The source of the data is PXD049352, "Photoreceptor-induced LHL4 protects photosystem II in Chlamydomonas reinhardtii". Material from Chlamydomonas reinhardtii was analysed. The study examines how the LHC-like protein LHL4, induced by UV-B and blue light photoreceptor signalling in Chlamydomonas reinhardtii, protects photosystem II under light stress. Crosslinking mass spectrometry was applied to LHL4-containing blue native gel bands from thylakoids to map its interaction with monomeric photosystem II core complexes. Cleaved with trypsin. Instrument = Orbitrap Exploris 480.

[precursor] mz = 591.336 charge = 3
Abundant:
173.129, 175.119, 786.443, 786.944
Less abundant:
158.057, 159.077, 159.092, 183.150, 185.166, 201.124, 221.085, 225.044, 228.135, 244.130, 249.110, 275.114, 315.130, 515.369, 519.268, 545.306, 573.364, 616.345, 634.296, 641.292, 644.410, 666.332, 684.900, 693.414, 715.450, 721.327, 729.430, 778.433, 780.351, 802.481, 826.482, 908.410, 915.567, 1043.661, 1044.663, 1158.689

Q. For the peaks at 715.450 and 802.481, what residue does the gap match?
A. A gap of 87.031 fits serine (S), residue mass 87.032.

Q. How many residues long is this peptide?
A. A total of 16 residues.

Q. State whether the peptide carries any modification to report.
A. No, none.

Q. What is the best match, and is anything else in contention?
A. SLDAQVDKISAEVLKR
Confidence: confident
Other possibilities: none close

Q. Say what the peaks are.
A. {"159.077": "int SA", "173.129": "a2", "175.119": "y1", "201.124": "b2", "228.135": "int QV", "244.130": "int DK", "315.130": "int DAQ", "515.369": "y4", "644.410": "y5", "684.900": "y12-NH3++", "693.414": "y12++", "715.450": "y6", "786.443": "y14++", "786.944": "y14++ M+1", "802.481": "y7", "915.567": "y8", "1043.661": "y9", "1044.663": "y9 M+1", "1158.689": "y10"}